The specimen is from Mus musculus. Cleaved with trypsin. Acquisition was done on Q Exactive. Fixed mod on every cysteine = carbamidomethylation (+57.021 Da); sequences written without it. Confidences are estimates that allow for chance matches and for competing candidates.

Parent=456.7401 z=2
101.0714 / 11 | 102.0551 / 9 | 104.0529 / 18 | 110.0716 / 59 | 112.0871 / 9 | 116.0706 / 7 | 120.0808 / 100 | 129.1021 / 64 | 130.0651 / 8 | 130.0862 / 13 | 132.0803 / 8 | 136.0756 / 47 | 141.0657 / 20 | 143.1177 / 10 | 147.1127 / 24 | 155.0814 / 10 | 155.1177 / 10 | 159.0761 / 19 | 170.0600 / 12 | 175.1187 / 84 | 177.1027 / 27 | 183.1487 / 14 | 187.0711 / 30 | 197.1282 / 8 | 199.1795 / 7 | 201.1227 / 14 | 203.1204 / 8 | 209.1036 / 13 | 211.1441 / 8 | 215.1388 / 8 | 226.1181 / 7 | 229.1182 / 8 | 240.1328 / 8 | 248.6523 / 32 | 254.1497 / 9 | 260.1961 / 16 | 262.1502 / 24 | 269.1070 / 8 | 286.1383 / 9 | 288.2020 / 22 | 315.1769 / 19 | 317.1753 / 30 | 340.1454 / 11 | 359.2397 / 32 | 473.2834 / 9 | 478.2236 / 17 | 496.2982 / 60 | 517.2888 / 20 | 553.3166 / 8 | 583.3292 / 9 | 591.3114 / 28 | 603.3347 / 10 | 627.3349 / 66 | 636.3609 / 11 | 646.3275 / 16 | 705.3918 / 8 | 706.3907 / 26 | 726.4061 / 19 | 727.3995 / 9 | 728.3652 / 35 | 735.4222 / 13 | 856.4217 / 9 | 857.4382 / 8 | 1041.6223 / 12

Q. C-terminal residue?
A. Arginine [R].

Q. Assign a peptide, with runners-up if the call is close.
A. GEVMHALR, confident, 99%

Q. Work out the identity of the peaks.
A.
  175.1187 y1
  627.3349 y5
  496.2982 y4
  110.0716 immonium H
  359.2397 y3
  248.6523 y4²⁺
  187.0711 b2
  288.2020 y2
  159.0761 a2
  726.4061 y6
  104.0529 immonium M
  340.1454 internal-MHA
  102.0551 immonium E
  112.0871 immonium R-NH3
  286.1383 b3

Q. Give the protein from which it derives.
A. LIM domain-binding protein 3 (Ldb3, Q9JKS4), residues 615 to 622.

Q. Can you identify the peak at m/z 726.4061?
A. The signal at m/z 726.4061 corresponds to y6, namely the last 6 residues (VMHALR), charge 1+.